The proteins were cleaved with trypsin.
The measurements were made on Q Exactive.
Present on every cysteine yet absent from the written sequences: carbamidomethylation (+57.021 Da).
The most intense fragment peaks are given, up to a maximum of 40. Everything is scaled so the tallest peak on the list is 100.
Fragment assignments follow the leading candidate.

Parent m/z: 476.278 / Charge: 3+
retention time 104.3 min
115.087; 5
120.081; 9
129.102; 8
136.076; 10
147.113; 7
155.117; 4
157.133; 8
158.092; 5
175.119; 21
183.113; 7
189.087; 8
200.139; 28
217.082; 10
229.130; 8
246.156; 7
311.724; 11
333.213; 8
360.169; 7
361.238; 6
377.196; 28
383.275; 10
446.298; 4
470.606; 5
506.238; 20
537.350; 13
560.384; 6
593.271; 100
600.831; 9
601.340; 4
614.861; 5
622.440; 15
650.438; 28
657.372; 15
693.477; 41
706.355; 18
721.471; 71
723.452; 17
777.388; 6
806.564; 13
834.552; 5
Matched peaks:
y(1)-17	158.092
y(1)	175.119
int SE-28	189.087
int SE	217.082
y(2)-17	229.130
y(2)	246.156
y(3)-17	360.169
b(7)^2+	361.238
y(3)	377.196
b(3)	383.275
precursor-17^3+	470.606
y(4)	506.238
b(5)	537.350
y(5)	593.271
y(11)^2+	600.831
a(6)	622.440
b(6)	650.438
y(12)^2+	657.372
a(7)	693.477
y(6)	706.355
b(7)	721.471
y(7)	777.388
a(8)	806.564
b(8)	834.552
Proposed sequence: ILRPGLAISEMAR
ID confidence: secure, 99%
Elemental formula: C62H111N19O17S
Calculated monoisotopic mass: 1425.8126 Da
Bond coverage: 11 of 12
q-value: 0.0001